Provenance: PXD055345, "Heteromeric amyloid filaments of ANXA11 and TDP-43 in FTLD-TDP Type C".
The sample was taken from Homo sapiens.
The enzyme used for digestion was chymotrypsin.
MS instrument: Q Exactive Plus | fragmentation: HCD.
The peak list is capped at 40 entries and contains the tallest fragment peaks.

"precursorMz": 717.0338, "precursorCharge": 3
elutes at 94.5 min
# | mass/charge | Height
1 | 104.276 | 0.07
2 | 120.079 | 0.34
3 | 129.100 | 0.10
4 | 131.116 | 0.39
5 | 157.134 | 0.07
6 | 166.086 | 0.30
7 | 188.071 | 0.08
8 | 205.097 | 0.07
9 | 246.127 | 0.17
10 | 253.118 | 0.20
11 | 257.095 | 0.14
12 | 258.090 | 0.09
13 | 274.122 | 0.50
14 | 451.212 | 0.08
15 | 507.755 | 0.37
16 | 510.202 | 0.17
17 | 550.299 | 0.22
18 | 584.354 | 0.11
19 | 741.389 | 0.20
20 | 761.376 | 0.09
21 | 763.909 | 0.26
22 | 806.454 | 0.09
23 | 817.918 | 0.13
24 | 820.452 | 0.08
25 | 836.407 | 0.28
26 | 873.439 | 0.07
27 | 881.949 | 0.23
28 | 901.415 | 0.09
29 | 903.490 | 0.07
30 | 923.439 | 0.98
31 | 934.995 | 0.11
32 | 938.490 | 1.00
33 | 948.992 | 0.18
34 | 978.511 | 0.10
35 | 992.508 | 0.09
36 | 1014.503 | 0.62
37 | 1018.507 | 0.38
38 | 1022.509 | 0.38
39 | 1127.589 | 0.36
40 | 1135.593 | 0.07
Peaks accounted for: y1 +F = 166.086, y2 +S = 253.118, y4 +PC(cam) = 510.202, y7 +GRL = 836.407, y8 +S = 923.439, y9 +V = 1022.509, y10 +I = 1135.593, y13(2+) +RDD = 761.376, y14(2+) +L = 817.918, y15(2+) +Q = 881.949, y16(2+) +L = 938.490, y17(2+) +C(cam) = 1018.507, b2 +LC(cam) = 274.122, b8 = 1014.503, b8(2+) = 507.755, b9 +I = 1127.589, b13(2+) = 763.909, b14(2+) +L = 820.452, b16(2+) +PC(cam) = 948.992, b17(2+) +S = 992.508, y15-NH3(2+) = 873.439, a2 = 246.127, internal-PC(cam) = 258.090, immonium F = 120.079
Peptide call: LC(cam)LQLRDDIVSGRLPC(cam)SF, probability 0.99
Precursor error: -1.1 ppm
Bond coverage: 13 of 17
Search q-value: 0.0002
Source protein: Band 4.1-like protein 3 (EPB41L3, Q9Y2J2)
Neutral mass: 2148.080 Da